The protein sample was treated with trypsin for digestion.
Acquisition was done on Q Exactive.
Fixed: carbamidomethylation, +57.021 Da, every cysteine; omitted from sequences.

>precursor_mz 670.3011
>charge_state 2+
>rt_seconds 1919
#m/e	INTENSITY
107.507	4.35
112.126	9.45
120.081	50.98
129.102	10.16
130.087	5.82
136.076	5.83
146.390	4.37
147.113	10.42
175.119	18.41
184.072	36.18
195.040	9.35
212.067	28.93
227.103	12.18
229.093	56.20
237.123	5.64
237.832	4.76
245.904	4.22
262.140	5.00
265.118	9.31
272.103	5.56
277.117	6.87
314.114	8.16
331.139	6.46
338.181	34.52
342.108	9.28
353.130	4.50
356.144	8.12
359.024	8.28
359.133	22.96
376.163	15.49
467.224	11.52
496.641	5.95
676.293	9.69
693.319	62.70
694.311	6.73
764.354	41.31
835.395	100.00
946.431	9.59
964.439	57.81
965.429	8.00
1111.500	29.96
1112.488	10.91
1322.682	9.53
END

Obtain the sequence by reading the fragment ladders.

Precursor record: m/z 670.3011 | charge 2+ | neutral mass 1338.588 Da.

y series, read from the C-terminus, beginning at water plus a proton (19.018):
y1 175.119: +156.101 = R
y2 338.181: +163.062 = Y
y3 467.224: +129.043 = E
y5 693.319: +226.095 = a gap, perhaps E + P
y6 764.354: +71.035 = A
y7 835.395: +71.041 = A
y8 964.439: +129.044 = E
y9 1111.500: +147.061 = F
From the last y ion to the intact peptide (MH+): 228.09 = a gap, perhaps D + L/I, or E + V, or M + P, or N + N

b series | from N-terminus | start H+ (1.007):
b2 229.093: +228.086 = a gap, perhaps M + P, or N + N
b3 376.163: +147.070 = F

Putting the steps together: (228.086 Da)FEAA(226.095 Da)EYR. This is not a full sequence.

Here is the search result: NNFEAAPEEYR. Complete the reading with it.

NN weighs 228.086, for the gap of 228.086.
PE weighs 226.095, for the gap of 226.095.
Calculated mass 1338.584 Da; observed 1338.588 Da.

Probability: 99%
Annotated peaks:
835.395  y7
693.319  y5
964.439  y8
229.093  b2
120.081  immonium F
764.354  y6
338.181  y2
1111.500  y9
212.067  b2-NH3
359.133  b3-NH3
175.119  y1
376.163  b3
227.103  PE internal
467.224  y3
676.293  y5-NH3
946.431  y8-H2O
356.144  PEE internal
277.117  FE internal
136.076  immonium Y